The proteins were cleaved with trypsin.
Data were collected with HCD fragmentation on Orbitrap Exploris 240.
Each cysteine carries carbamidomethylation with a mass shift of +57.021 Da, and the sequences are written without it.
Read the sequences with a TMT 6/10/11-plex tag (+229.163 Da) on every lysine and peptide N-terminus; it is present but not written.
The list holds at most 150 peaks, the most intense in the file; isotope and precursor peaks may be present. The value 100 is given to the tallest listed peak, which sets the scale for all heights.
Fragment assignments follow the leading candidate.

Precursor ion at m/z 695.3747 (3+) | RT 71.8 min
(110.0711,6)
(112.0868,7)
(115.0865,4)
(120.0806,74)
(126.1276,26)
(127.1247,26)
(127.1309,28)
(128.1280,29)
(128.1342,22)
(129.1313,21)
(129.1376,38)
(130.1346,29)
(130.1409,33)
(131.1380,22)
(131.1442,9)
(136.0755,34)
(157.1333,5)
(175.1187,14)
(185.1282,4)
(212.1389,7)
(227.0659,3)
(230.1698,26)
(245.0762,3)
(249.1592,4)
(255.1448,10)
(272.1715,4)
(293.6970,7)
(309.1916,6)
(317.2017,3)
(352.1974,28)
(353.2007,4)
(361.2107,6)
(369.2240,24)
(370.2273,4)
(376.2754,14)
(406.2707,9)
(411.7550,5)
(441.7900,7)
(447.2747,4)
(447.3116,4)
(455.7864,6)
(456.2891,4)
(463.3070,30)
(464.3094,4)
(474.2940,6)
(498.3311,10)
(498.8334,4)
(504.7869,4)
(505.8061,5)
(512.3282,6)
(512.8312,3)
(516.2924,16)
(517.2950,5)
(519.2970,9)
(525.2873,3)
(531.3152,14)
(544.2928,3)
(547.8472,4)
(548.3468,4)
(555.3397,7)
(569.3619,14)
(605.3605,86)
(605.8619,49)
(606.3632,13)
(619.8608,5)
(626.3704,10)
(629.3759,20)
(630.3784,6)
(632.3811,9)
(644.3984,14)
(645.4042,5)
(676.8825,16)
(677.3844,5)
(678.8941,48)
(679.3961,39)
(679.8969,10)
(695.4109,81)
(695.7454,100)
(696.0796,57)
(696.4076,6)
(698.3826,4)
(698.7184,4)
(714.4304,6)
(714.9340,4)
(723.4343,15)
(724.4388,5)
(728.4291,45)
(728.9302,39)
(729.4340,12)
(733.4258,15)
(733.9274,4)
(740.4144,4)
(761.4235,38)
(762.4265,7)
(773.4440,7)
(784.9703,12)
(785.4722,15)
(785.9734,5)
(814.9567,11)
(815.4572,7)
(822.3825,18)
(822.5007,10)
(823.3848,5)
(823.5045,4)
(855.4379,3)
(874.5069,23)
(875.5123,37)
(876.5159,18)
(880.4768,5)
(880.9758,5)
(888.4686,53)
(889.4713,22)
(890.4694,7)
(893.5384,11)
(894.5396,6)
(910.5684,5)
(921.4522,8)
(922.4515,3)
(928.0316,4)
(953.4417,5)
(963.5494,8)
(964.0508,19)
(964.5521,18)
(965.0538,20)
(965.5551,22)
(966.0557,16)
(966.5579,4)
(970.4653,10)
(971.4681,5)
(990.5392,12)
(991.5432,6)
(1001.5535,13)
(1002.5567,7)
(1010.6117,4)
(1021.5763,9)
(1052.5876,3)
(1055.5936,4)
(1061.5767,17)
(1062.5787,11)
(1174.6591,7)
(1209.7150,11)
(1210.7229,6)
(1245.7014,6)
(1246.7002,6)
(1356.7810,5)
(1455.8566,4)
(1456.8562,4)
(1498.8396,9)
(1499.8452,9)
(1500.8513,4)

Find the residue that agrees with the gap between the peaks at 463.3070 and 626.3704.
gap=163.0634; residue=tyrosine (Y); residue mass=163.0633

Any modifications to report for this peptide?
No.

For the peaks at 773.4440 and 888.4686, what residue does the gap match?
The gap comes to 115.0246. The residue that fits is aspartate (D), residue mass 115.0269.

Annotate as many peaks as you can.
888.4686 [b6], 129.1376 [reporter], 136.0755 [imm Y], 130.1409 [reporter], 463.3070 [y2], 128.1280 [reporter], 130.1346 [reporter], 127.1309 [reporter], 127.1247 [reporter], 126.1276 [reporter], 230.1698 [cleaved tag], 128.1342 [reporter], 889.4713 [b6 isotope], 131.1380 [reporter], 129.1313 [reporter], 376.2754 [y1], 644.3984 [b4], 531.3152 [b3], 1001.5535 [b7], 970.4653 [y6], 626.3704 [y3], 131.1442 [reporter], 890.4694 [b6 2nd isotope], 773.4440 [b5], 1002.5567 [b7 isotope], 361.2107 [b1], 474.2940 [b2], 971.4681 [y6 isotope], 645.4042 [b4 isotope], 953.4417 [y6-NH3], 740.4144 [y4], 464.3094 [y2 isotope], 855.4379 [y5]

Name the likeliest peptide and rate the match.
MIGLEDLIDDNYSK (confidence 0.90)
Likely interfering peptide: SLRPGVAIADFVIFPPR/3 at m/z 695.41, with 175.1187 [y1], 272.1715 [y2], 369.2240 [y3], 516.2924 [y4], 629.3759 [y5], 875.5123 [y7], 910.5684 [b7], 990.5392 [y8], 1061.5767 [y9], 1174.6591 [y10], 1209.7150 [b10], 1245.7014 [y11], 1356.7810 [b11], 1455.8566 [b12], 1498.8396 [y14]